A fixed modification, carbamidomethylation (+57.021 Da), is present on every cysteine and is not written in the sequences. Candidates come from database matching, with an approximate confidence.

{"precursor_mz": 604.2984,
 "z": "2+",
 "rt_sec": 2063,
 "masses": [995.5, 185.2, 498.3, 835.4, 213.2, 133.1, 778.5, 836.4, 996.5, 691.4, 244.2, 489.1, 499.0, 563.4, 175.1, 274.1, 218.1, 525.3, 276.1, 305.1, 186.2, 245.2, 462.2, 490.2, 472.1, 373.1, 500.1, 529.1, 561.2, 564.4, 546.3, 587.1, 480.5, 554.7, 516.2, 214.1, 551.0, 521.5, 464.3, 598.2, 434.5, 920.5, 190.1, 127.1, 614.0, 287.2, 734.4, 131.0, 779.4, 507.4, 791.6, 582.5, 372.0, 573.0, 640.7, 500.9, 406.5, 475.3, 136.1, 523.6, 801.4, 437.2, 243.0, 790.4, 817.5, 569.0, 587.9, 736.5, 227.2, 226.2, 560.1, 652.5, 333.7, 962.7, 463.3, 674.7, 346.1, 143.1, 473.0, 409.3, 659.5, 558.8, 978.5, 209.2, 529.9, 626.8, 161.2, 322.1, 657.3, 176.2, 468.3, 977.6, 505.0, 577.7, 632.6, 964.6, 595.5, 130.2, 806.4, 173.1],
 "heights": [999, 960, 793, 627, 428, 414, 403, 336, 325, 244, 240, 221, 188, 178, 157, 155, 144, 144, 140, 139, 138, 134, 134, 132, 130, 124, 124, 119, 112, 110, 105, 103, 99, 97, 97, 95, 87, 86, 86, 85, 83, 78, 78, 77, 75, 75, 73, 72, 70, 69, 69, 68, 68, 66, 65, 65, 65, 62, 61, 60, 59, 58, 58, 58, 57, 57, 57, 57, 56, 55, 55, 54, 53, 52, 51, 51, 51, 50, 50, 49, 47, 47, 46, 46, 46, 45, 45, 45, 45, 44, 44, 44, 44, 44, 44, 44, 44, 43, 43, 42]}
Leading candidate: VLCGSQTWTR (high, 99%)
PTMs: only the fixed ones
Chemical formula: C51H82N16O16S
Theoretical neutral mass: 1206.5815 Da
Precursor error: +0.6 ppm
Share of listed intensity explained: 48%
Measured neutral mass: 1206.582 Da
Residues whose order the peaks leave open: V1-L2
Peak annotations: 175.1: y1 | 276.1: y2 | 462.2: y3 | 563.4: y4 | 691.4: y5 | 778.5: y6 | 835.4: y7 | 995.5: y8 | 498.3: y8++ | 213.2: b2 | 373.1: b3 | 546.3: y4-NH3 | 817.5: y7-H2O | 978.5: y8-NH3 | 185.2: a2 | 463.3: y3 iso1 | 779.4: y6 iso1 | 836.4: y7 iso1 | 996.5: y8 iso1

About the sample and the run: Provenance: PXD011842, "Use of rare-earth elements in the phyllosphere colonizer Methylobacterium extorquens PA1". Sample source (organism): Methylorubrum extorquens PA1. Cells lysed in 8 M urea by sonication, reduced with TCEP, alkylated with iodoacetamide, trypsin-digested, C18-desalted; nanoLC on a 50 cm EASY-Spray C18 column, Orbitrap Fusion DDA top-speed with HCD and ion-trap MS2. Experimental condition: strain: PA1; material: bacterial cells. The proteins had been digested by trypsin. Mass spectrometer: Orbitrap Fusion. Fragmentation method: HCD. Fragments were measured at unit resolution, so match them within 0.5 m/z.